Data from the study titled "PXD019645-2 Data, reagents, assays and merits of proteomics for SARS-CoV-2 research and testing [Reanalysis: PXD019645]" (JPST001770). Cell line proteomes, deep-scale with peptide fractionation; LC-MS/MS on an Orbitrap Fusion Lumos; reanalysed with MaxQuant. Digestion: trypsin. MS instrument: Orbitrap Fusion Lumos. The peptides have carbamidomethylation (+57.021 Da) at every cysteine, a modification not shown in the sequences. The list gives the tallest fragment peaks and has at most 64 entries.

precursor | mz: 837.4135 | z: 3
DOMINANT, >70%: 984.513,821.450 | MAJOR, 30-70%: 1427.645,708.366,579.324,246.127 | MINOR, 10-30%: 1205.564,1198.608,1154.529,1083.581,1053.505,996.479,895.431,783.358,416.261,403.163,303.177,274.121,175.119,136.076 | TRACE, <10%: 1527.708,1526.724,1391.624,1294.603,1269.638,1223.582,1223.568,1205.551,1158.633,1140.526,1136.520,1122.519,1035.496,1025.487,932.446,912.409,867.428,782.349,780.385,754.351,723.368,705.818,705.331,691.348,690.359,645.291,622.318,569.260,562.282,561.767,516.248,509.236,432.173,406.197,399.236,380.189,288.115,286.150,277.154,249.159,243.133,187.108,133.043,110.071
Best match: CLELEHLTGSTADVYLEYIQR (near certain, 99%)
Modified residues: only the fixed ones | Elemental formula: C110H172N28O37S | Theoretical neutral mass: 2509.2159 Da | Share of listed intensity explained: 85% | Cleavages seen: 19 of 20 | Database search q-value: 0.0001
Fragment annotation:
y1	175.12
y2	303.18
y3	416.26
y4	579.32
y5	708.37
y6	821.45
y7	984.51
y8	1083.58
y9	1198.61
y10	1269.64
b2	274.12
b3	403.16
b4	516.25
b5	645.29
b6	782.35
b7	895.43
b8	996.48
b9	1053.51
b10	1140.53
b13	1427.65
b14	1526.72
y2-NH3	286.15
y3-NH3	399.24
y5-H2O	690.36
b9-H2O	1035.50
b10-H2O	1122.52
b10-H2O(2+)	561.77
b11-H2O	1223.57
b12-H2O	1294.60
a1	133.04
a2	246.13
a6	754.35
int(LE)	243.13
int(YL-CO)	249.16
int(YL)	277.15
int(LEH)	380.19
int(YLE)	406.20
int(ELEH)	509.24
int(YLEY)	569.26
imm. H	110.07
imm. Y	136.08